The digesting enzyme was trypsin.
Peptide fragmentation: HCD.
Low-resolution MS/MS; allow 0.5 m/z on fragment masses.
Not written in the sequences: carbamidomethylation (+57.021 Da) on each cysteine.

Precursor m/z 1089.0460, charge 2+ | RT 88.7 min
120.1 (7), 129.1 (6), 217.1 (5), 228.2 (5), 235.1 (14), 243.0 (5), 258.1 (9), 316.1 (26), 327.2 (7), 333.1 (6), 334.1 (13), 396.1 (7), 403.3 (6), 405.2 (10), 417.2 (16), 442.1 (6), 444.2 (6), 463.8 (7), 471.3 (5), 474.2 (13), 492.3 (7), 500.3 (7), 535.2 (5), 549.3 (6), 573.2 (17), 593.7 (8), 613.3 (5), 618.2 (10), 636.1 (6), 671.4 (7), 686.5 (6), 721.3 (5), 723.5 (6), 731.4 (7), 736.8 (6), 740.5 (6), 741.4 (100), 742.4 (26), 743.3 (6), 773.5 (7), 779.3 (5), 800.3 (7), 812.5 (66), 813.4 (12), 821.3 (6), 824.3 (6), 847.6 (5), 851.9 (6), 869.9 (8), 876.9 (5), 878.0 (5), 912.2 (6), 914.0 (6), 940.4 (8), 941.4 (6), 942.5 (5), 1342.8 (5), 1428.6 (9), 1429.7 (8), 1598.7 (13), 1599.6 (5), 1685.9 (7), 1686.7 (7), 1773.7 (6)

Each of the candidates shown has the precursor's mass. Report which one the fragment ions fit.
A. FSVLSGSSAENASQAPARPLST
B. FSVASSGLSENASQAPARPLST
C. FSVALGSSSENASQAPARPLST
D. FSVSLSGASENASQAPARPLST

Answer: B

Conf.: 99%
Peak assignments:
417.2 y4
573.2 y5
741.4 y7
812.5 y8
940.4 y9
671.4 y13^2
1428.6 y14
1598.7 y16
1685.9 y17
235.1 b2
334.1 b3
405.2 b4
492.3 b5
217.1 b2-H2O
316.1 b3-H2O
474.2 b5-H2O
618.2 b7-H2O
731.4 b8-H2O
721.3 a8
742.4 y7+i
813.4 y8+i
941.4 y9+i
1429.7 y14+i
1599.6 y16+i